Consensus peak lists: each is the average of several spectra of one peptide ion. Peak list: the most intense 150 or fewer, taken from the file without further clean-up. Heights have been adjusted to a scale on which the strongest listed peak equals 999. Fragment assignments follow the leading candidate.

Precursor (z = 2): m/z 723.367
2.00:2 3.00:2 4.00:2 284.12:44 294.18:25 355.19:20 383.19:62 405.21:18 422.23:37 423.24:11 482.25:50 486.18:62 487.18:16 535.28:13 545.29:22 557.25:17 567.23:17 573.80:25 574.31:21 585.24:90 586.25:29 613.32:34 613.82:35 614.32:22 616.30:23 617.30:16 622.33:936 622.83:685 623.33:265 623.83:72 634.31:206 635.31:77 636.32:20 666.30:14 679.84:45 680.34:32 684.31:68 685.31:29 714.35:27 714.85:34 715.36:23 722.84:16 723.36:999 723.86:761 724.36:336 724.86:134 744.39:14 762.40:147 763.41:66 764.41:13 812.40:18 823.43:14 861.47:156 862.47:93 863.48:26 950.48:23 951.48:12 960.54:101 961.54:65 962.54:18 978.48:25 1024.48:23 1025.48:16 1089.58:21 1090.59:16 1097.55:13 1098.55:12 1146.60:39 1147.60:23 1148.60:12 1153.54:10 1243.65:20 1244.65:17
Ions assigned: 294.18 y_2 | 422.23 y_3 | 634.31 y_5 | 762.40 y_6 | 861.47 y_7 | 960.54 y_8 | 1089.58 y_9 | 545.29 y_9^2+ | 1146.60 y_10 | 573.80 y_10^2+ | 1243.65 y_11 | 622.33 y_11^2+ | 679.84 y_12^2+ | 486.18 b_5 | 585.24 b_6 | 684.31 b_7 | 812.40 b_8 | 1024.48 b_10 | 405.21 y_3-NH3 | 616.30 y_5-H2O | 744.39 y_6-H2O | 613.32 y_11-H2O^2+ | 613.82 y_11-NH3^2+ | 567.23 b_6-H2O | 666.30 b_7-H2O | 557.25 a_6 | 714.35 prec-H2O^2+ | 714.85 prec-NH3^2+ | 723.36 prec^2+ | 284.12 int(PGE) | 383.19 int(PGEV) | 482.25 int(PGEVV) | 423.24 y_3 isotope | 487.18 b_5 isotope | 574.31 y_10^2+ isotope | 586.25 b_6 isotope | 614.32 y_11-NH3^2+ isotope | 617.30 y_5-H2O isotope | 622.83 y_11^2+ isotope | 623.33 y_11^2+ 2nd isotope | 623.83 y_11^2+ 3rd isotope | 635.31 y_5 isotope | 636.32 y_5 2nd isotope | 680.34 y_12^2+ isotope | 685.31 b_7 isotope | 715.36 prec-NH3^2+ isotope | 723.86 prec^2+ isotope | 724.36 prec^2+ 2nd isotope | 724.86 prec^2+ 3rd isotope | 763.41 y_6 isotope | 764.41 y_6 2nd isotope | 862.47 y_7 isotope | 863.48 y_7 2nd isotope | 961.54 y_8 isotope | 962.54 y_8 2nd isotope | 1025.48 b_10 isotope | 1090.59 y_9 isotope | 1147.60 y_10 isotope | 1148.60 y_10 2nd isotope | 1244.65 y_11 isotope
Peptide call: SDPGEVVKPDQFK, 99%
Mods: none
Theoretical neutral mass: 1444.7198 Da
Intensity explained: 97%
Cleavages seen: 10 of 12
Stretches of unproven order: P9-D10, F12-K13

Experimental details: The sample was sourced from Zea mays. Fragmented by CID.